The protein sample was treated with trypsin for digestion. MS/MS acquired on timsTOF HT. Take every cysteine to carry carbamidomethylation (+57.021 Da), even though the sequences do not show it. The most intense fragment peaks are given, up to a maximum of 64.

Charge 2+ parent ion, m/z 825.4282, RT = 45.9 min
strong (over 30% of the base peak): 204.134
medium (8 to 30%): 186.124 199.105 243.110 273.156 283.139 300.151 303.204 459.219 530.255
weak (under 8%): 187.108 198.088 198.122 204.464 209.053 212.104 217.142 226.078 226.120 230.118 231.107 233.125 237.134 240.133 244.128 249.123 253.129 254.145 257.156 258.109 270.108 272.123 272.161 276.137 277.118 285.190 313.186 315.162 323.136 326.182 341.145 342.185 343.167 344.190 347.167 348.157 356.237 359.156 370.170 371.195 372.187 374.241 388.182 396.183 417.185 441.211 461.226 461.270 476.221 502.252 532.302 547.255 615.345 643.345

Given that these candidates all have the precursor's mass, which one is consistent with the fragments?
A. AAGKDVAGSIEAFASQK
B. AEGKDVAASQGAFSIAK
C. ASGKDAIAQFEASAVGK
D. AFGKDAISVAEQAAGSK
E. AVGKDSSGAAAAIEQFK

Best fit: C

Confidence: 0.99
Peak assignments: 186.124: y2-H2O; 187.108: y2-NH3; 198.088: b3-H2O; 204.134: y2; 244.128: int KD; 249.123: int FE-CO; 273.156: int SGK; 277.118: int FE; 285.190: y3-H2O; 303.204: y3; 313.186: int IAQ; 326.182: b4-H2O; 344.190: b4; 348.157: int FEA; 359.156: int EASA; 372.187: int GKDA; 374.241: y4; 388.182: int SGKD; 441.211: b5-H2O; 459.219: b5; 461.270: y5; 530.255: b6; 532.302: y6; 615.345: a7; 643.345: b7